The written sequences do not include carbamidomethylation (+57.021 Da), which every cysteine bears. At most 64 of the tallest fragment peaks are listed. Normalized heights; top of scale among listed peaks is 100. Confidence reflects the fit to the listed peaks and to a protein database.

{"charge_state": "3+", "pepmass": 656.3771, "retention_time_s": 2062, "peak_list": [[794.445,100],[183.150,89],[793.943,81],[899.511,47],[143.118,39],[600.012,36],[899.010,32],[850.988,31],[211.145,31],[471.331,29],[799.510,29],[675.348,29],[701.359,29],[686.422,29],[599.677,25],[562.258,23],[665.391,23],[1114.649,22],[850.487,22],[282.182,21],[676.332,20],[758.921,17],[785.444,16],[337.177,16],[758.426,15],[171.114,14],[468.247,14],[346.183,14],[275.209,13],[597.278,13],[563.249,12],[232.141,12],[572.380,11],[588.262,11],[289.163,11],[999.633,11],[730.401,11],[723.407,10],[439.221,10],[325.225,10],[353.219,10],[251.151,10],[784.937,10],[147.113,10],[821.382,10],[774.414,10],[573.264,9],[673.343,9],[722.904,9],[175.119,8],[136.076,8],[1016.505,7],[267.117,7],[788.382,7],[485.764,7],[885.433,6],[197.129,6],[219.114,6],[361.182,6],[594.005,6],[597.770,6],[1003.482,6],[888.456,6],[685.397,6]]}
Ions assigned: a2+ at 143.118, y1+ at 147.113, b2+ at 171.114, y2+ at 275.209, internal PIA at 282.182, internal PVK at 325.225, internal PIAA at 353.219, internal PIAAD at 468.247, y4+ at 471.331, y5+ at 572.380, y17+++ at 599.677, y17+++ isotope at 600.012, y12++ at 665.391, y6+ at 686.422, y13++ at 722.904, y13++ isotope at 723.407, y14++ at 758.426, y14++ isotope at 758.921, y15-H2O++ at 784.937, y15-H2O++ isotope at 785.444, y15++ at 793.943, y15++ isotope at 794.445, y7+ at 799.510, y16++ at 850.487, y16++ isotope at 850.988, y17++ at 899.010, y17++ isotope at 899.511, y9+ at 999.633, y10+ at 1114.649
Assignment: AVPIAADSKDSILNTPVKK
How sure: 99%
Elemental formula: C87H151N23O28
Precursor mass error: -0.2 ppm
Intensity explained: 61%
Bond coverage: 14 of 18
Measured neutral mass: 1966.109 Da
Stretches of unproven order: A1-V2, S8-K9, S11-I12, P16-V17

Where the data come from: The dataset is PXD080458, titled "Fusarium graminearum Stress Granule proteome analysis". Sample from Fusarium graminearum. Sample details: extract: stress granule-enriched fraction. Proteolysis: trypsin. Spectra from Q Exactive.